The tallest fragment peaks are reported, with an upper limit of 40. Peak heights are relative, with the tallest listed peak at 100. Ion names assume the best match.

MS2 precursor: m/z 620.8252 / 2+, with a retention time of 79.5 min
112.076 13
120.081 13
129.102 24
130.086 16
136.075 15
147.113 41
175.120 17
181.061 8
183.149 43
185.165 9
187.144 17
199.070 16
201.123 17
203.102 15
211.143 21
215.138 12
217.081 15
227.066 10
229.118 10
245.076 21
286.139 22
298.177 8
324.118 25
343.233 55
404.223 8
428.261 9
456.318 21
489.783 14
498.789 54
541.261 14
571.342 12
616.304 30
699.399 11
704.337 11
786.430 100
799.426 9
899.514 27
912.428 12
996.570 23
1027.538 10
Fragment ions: y1 +K at 147.113 | y3 +PV at 343.233 | y4 +L at 456.318 | y5 +D at 571.342 | y6 +Q at 699.399 | y7 +S at 786.430 | y8 +L at 899.514 | y9 +P at 996.570 | y9++ at 498.789 | b2 +ED at 245.076 | y1-H2O at 129.102 | y1-NH3 at 130.086 | y9-H2O++ at 489.783 | b2-H2O at 227.066 | b3-H2O at 324.118 | a2 at 217.081 | int PL-CO at 183.149 | int LS at 201.123 | int PL at 211.143 | int DL at 229.118 | int PLS at 298.177 | int PLSQD at 541.261
Best candidate: EDPLSQDLPVK
Match confidence: confident
Error: +0.9 ppm
Explained intensity: 70%
Cleavages seen: 8 of 10
Protein: Cathepsin F (CTSF, Q9UBX1)
Protein's organism: Homo sapiens
Measured neutral mass: 1239.636 Da

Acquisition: Sample source (organism): Homo sapiens. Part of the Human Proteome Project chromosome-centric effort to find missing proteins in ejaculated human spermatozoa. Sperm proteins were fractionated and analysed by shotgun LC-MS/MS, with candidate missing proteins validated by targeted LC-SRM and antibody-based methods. Experimental condition: material: ejaculated spermatozoa. The data were collected using HCD fragmentation.